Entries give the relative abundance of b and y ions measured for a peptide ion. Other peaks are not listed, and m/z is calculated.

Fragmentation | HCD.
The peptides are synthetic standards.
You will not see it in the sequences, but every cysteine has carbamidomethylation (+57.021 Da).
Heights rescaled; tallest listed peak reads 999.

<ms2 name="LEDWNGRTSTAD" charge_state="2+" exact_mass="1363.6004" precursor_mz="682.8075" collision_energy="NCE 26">
<mz_array>134.04 205.08 243.13 358.16 707.33 821.37 1007.45 1122.48</mz_array>
<intensity_array>252 181 438 265 288 366 334 999</intensity_array>
<ann>"y1" "y2" "b2" "b3" "y7" "y8" "y9" "y10"</ann>
</ms2>

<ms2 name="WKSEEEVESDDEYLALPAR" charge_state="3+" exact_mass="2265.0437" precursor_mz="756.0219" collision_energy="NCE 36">
<mz_array>158.09 172.11 175.12 246.16 315.18 343.21 402.21 456.29 527.33 640.41 789.34 803.48 870.37 888.41 932.52 1017.45 1047.55 1162.57 1249.61 1334.54 1463.58</mz_array>
<intensity_array>13 11 256 14 46 552 13 435 999 574 88 296 23 84 87 27 63 27 60 17 52</intensity_array>
<ann>"b2(2+)" "y3(2+)" "y1" "y2" "b2" "y3" "b3" "y4" "y5" "y6" "b6" "y7" "b14(2+)" "b7" "y8" "b8" "y9" "y10" "y11" "b11" "b12"</ann>
</ms2>

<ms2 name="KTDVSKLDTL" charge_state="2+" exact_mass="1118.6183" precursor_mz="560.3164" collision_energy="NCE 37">
<mz_array>132.10 230.15 233.15 345.18 444.25 494.77 531.28 589.36 659.37 676.39 772.46 775.46 887.48 890.48 991.53</mz_array>
<intensity_array>381 278 839 232 999 137 447 455 505 611 106 270 224 411 308</intensity_array>
<ann>"y1" "b2" "y2" "b3" "b4" "b9(2+)" "b5" "y5" "b6" "y6" "b7" "y7" "b8" "y8" "y9"</ann>
</ms2>

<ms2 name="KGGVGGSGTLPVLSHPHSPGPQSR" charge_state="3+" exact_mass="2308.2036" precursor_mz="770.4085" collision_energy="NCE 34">
<mz_array>175.12 186.12 243.15 342.21 433.22 456.25 456.26 481.74 600.31 641.34 650.33 701.36 728.37 748.39 814.44 834.94 855.46 865.43 927.48 962.48 984.51 1010.56 1091.06 1099.54 1123.65 1186.57 1210.68 1299.66 1347.74 1495.78</mz_array>
<intensity_array>175 58 61 60 57 131 131 140 89 487 71 50 366 176 270 56 53 137 60 999 111 112 87 90 65 154 81 76 123 141</intensity_array>
<ann>"y1" "b2" "b3" "b4" "y8(2+)" "b11(2+)" "b6" "y9(2+)" "b8" "y6" "y12(2+)" "b9" "y7" "y14(2+)" "b10" "b18(2+)" "y16(2+)" "y8" "y18(2+)" "y9" "y20(2+)" "b12" "y23(2+)" "y10" "b13" "y11" "b14" "y12" "b15" "y14"</ann>
</ms2>

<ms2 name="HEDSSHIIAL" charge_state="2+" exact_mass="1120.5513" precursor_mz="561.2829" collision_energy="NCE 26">
<mz_array>132.10 203.14 267.11 316.22 347.13 382.14 403.68 429.31 460.22 495.74 556.20 693.26 740.43 806.34 855.46 919.43 984.50 990.46</mz_array>
<intensity_array>21 63 43 61 536 7 999 10 699 625 21 271 5 204 33 40 30 14</intensity_array>
<ann>"y1" "y2" "b2" "y3" "b6(2+)" "b3" "b7(2+)" "y4" "b8(2+)" "b9(2+)" "b5" "b6" "y7" "b7" "y8" "b8" "y9" "b9"</ann>
</ms2>

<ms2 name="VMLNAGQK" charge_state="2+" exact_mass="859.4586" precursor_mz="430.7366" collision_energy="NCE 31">
<mz_array>147.11 231.12 332.19 403.23 517.27 630.36 761.40</mz_array>
<intensity_array>533 160 208 221 355 999 373</intensity_array>
<ann>"y1" "b2" "y3" "y4" "y5" "y6" "y7"</ann>
</ms2>

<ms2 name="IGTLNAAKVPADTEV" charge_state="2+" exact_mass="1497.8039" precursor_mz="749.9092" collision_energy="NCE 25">
<mz_array>118.09 171.11 247.13 272.16 348.18 385.24 463.20 499.29 518.81 534.24 570.32 576.32 626.85 631.29 641.36 664.86 691.37 693.37 730.36 769.46 858.46 868.53 929.49 965.58 1000.53 1036.61 1114.57 1151.64 1227.66 1252.69 1328.71 1381.73 1385.73</mz_array>
<intensity_array>27 38 111 208 114 68 37 82 15 14 108 81 205 999 86 12 491 14 116 127 124 819 235 25 166 91 257 129 45 112 6 23 19</intensity_array>
<ann>"y1" "b2" "y2" "b3" "y3" "b4" "y4" "b5" "b11(2+)" "y5" "b6" "b12(2+)" "b13(2+)" "y6" "b7" "y13(2+)" "b14(2+)" "y14(2+)" "y7" "b8" "y8" "b9" "y9" "b10" "y10" "b11" "y11" "b12" "y12" "b13" "y13" "b14" "y14"</ann>
</ms2>

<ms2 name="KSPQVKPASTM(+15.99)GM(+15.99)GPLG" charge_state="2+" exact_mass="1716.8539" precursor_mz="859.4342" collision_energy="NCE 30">
<mz_array>189.12 216.13 286.18 313.19 343.20 441.25 490.23 540.31 547.25 614.82 668.41 688.34 694.29 716.85 751.87 765.38 821.92 836.50 882.37 923.53 953.41 1024.58 1050.46 1171.61 1178.55 1228.64 1277.62 1375.67 1432.69 1502.73</mz_array>
<intensity_array>39 132 518 22 480 93 71 535 153 32 999 169 59 258 633 51 397 133 63 79 23 54 514 85 154 38 38 58 31 26</intensity_array>
<ann>"y2" "b2" "y3" "b3" "y4" "b4" "y5" "b5" "y6" "b12(2+)" "b6" "b13(2+)" "y7" "b14(2+)" "y15(2+)" "b15(2+)" "b16(2+)" "b8" "y9" "b9" "y10" "b10" "y11" "b11" "y12" "b12" "y13" "b13" "b14" "y15"</ann>
</ms2>

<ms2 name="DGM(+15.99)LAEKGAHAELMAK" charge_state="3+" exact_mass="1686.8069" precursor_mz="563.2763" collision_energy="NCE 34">
<mz_array>147.11 173.06 218.15 320.09 349.19 400.21 462.27 464.24 513.74 528.29 591.32 592.81 613.78 628.33 662.35 670.32 684.87 771.36 799.41 870.45 889.41 927.47 1055.57</mz_array>
<intensity_array>990 222 477 864 179 260 152 161 124 427 185 281 437 999 462 244 707 121 147 89 77 459 100</intensity_array>
<ann>"y1" "b2" "y2" "b3" "y3" "y7(2+)" "y4" "y9(2+)" "b10(2+)" "y10(2+)" "y5" "y11(2+)" "b12(2+)" "y12(2+)" "y6" "b13(2+)" "y13(2+)" "b15(2+)" "y7" "y8" "b9" "y9" "y10"</ann>
</ms2>